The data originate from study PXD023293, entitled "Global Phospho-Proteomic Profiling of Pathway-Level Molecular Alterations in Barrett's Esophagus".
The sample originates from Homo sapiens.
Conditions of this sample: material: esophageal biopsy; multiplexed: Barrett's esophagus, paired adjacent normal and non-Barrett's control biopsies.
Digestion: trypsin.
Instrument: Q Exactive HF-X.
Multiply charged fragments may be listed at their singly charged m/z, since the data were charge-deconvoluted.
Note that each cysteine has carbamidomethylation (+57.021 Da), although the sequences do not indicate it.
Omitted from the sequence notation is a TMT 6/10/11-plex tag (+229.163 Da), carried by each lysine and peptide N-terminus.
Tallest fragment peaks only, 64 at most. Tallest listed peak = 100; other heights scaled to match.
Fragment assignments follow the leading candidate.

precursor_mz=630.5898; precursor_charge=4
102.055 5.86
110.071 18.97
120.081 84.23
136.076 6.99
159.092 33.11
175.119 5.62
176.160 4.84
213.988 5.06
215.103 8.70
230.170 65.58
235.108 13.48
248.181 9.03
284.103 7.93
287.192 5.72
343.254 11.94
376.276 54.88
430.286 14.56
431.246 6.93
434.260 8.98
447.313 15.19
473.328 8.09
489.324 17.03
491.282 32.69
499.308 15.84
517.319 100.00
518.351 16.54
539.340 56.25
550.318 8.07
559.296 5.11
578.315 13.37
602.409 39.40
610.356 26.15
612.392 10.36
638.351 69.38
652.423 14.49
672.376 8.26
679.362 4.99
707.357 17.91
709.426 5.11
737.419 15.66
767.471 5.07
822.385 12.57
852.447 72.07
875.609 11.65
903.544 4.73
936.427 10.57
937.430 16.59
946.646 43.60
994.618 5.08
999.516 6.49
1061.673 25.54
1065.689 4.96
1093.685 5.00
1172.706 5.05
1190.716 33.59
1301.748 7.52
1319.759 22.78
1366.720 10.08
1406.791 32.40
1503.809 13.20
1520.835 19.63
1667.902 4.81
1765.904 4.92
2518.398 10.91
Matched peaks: {"120.081": "imm. F", "852.447": "b6", "638.351": "b4", "230.170": "tag ion", "376.276": "y1", "946.646": "y5", "1190.716": "y7", "491.282": "b3", "1406.791": "y9", "610.356": "a4", "1061.673": "y6", "1319.759": "y8", "1520.835": "y10", "518.351": "y3", "737.419": "b5", "447.313": "y2", "430.286": "y2-NH3", "1503.809": "y10-NH3", "875.609": "y4", "434.260": "b2", "215.103": "int VD", "1301.748": "y8-H2O", "999.516": "b7", "102.055": "imm. E", "287.192": "b1", "709.426": "a5", "1172.706": "y7-H2O", "1765.904": "y12-NH3", "1667.902": "y11"}
Best hit: GFGFVDFNSEEDAKAAK
Reliability: confident
Competing matches: n/a
Modified residues: only the fixed ones
Molecular formula: C106[13C]12H178N23[15N]3O34
Precursor mass error: -0.5 ppm
Backbone bonds with an ion: 16 of 16
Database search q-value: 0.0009
Protein: Nucleolin (NCL, P19338)
Species: Homo sapiens
Order not fixed by the main ion series: none